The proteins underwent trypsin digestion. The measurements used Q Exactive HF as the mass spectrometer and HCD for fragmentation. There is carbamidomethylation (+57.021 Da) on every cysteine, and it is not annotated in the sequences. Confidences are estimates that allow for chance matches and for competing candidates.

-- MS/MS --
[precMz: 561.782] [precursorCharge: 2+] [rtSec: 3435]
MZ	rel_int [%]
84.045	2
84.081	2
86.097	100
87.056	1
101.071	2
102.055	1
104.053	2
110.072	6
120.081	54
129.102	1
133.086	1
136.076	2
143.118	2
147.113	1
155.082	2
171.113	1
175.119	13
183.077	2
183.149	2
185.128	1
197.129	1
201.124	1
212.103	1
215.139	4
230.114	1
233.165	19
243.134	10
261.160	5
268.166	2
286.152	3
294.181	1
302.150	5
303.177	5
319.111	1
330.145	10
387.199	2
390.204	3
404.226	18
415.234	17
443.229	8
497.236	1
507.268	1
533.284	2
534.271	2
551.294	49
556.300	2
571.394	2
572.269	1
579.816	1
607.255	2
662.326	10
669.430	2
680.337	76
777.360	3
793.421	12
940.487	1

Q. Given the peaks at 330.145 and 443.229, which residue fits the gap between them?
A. A gap of 113.084 fits leucine or isoleucine (L/I), residue mass 113.084.

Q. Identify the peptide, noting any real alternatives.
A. (-17.03)-QAFIEFTQR (0.99)

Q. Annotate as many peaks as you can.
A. 175.119 is y1, 303.177 is y2, 404.226 is y3, 551.294 is y4, 680.337 is y5, 793.421 is y6, 940.487 is y7, 183.077 is b2, 330.145 is b3, 443.229 is b4, 572.269 is b5, 286.152 is y2-NH3, 387.199 is y3-NH3, 533.284 is y4-H2O, 534.271 is y4-NH3, 662.326 is y5-H2O, 84.045 is a1, 155.082 is a2, 302.150 is a3, 415.234 is a4, 212.103 is internal TQ-H2O, 215.139 is internal IE-CO, 230.114 is internal TQ, 233.165 is internal FI-CO, 243.134 is internal IE, 261.160 is internal FI, 390.204 is internal FIE, 86.097 is Imm-L/I, 101.071 is Imm-Q, 102.055 is Imm-E, 120.081 is Imm-F

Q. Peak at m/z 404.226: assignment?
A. What appears at m/z 404.226 is y3, namely the last 3 residues (TQR), charge 1+.

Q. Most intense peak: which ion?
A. Ion Imm-L/I is the peak at m/z 86.097: the immonium ion of leucine or isoleucine.

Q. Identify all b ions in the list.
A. b2, b3, b4 and b5.